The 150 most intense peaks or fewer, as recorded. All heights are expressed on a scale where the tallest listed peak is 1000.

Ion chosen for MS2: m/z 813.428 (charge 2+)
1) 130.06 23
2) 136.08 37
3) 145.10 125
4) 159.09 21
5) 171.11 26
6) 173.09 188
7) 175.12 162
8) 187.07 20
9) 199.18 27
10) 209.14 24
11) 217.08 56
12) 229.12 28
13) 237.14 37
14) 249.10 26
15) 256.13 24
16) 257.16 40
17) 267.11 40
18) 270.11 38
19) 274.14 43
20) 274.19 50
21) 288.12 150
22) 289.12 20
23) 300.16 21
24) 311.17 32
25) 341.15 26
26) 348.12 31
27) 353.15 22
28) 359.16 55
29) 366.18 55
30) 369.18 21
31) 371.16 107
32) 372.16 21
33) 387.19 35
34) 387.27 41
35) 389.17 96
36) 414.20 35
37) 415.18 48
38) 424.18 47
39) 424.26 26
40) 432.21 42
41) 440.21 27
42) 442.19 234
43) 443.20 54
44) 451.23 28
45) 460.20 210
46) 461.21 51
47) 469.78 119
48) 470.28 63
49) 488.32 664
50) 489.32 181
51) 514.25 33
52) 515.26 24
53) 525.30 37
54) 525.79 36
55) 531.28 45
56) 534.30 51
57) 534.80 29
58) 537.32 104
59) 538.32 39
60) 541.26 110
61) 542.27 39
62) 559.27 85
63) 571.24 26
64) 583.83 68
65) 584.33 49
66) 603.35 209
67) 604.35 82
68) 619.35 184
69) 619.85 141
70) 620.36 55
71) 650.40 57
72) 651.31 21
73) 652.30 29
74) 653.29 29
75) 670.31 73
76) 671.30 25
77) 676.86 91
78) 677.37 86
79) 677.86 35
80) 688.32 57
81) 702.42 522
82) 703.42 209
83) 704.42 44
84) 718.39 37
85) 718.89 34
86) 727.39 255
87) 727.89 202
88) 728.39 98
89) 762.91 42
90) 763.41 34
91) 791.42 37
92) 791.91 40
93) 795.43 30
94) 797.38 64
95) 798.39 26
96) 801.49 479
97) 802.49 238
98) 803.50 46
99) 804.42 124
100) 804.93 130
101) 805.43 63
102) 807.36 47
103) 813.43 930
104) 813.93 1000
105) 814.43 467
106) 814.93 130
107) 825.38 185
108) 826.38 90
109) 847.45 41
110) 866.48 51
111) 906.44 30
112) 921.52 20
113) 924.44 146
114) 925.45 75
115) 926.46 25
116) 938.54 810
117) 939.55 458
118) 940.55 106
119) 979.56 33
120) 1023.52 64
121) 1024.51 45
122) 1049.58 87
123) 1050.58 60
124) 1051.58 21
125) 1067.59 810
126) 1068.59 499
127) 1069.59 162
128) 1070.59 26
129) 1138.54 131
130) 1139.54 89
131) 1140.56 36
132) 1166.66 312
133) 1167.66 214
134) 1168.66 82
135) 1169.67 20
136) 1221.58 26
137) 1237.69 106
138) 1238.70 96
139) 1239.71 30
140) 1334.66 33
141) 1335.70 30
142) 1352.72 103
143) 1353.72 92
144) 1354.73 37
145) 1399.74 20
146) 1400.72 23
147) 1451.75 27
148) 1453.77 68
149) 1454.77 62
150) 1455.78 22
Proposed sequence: TATDAVEHVVDTIVR
Est. probability: 0.99
Competing matches: -
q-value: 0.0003
Measured neutral mass: 1624.841 Da
Residues whose order the peaks leave open: none
Marked peaks: 145.10 a2, 171.11 int(AV), 173.09 b2, 175.12 y1, 187.07 int(DA), 209.14 int(HV-CO), 217.08 int(TD), 229.12 int(VE), 237.14 int(HV), 249.10 int(EH-H2O), 256.13 b3-H2O, 257.16 y2-NH3, 267.11 int(EH), 270.11 int(ATD-H2O), 274.14 b3, 274.19 y2, 288.12 int(ATD), 289.12 int(ATD) isotope, 300.16 int(AVE), 359.16 int(ATDA), 366.18 int(VEH), 371.16 b4-H2O, 372.16 b4-H2O isotope, 387.19 int(TDAV), 387.27 y3, 389.17 b4, 415.18 int(DAVE), 432.21 a5, 442.19 b5-H2O, 443.20 b5-H2O isotope, 451.23 int(HVVD), 460.20 b5, 461.21 b5 isotope, 469.78 y8^2+, 470.28 y8^2+ isotope, 488.32 y4, 489.32 y4 isotope, 531.28 a6, 534.30 y9^2+, 541.26 b6-H2O, 542.27 b6-H2O isotope, 559.27 b6, 583.83 y10^2+, 584.33 y10^2+ isotope, 603.35 y5, 604.35 y5 isotope, 619.35 y11^2+, 619.85 y11^2+ isotope, 620.36 y11^2+ 2nd isotope, 670.31 b7-H2O, 676.86 y12^2+, 677.37 y12^2+ isotope, 677.86 y12^2+ 2nd isotope, 688.32 b7, 702.42 y6, 703.42 y6 isotope, 704.42 y6 2nd isotope, 718.39 y13-H2O^2+, 718.89 y13-H2O^2+ isotope, 727.39 y13^2+, 727.89 y13^2+ isotope, 728.39 y13^2+ 2nd isotope, 762.91 y14^2+, 763.41 y14^2+ isotope, 797.38 a8, 798.39 a8 isotope, 801.49 y7, 802.49 y7 isotope, 803.50 y7 2nd isotope, 804.42 precursor-H2O^2+, 804.93 precursor-H2O^2+ isotope, 805.43 precursor-H2O^2+ 2nd isotope, 807.36 b8-H2O, 813.43 precursor^2+, 813.93 precursor^2+ isotope, 814.43 precursor^2+ 2nd isotope, 814.93 precursor^2+ 3rd isotope, 825.38 b8, 826.38 b8 isotope, 906.44 b9-H2O, 921.52 y8-NH3, 924.44 b9, 925.45 b9 isotope, 926.46 b9 2nd isotope, 938.54 y8, 939.55 y8 isotope, 940.55 y8 2nd isotope, 1023.52 b10, 1024.51 b10 isotope, 1049.58 y9-H2O, 1050.58 y9-H2O isotope, 1051.58 y9-H2O 2nd isotope, 1067.59 y9, 1068.59 y9 isotope, 1069.59 y9 2nd isotope, 1070.59 y9 3rd isotope, 1138.54 b11, 1139.54 b11 isotope, 1166.66 y10, 1167.66 y10 isotope, 1168.66 y10 2nd isotope, 1169.67 y10 3rd isotope, 1221.58 b12-H2O, 1237.69 y11, 1238.70 y11 isotope, 1334.66 b13-H2O, 1335.70 y12-NH3, 1352.72 y12, 1353.72 y12 isotope, 1354.73 y12 2nd isotope, 1451.75 b14, 1453.77 y13, 1454.77 y13 isotope, 1455.78 y13 2nd isotope

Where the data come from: Digest: trypsin. Recorded with HCD fragmentation (instrument: Q Exactive).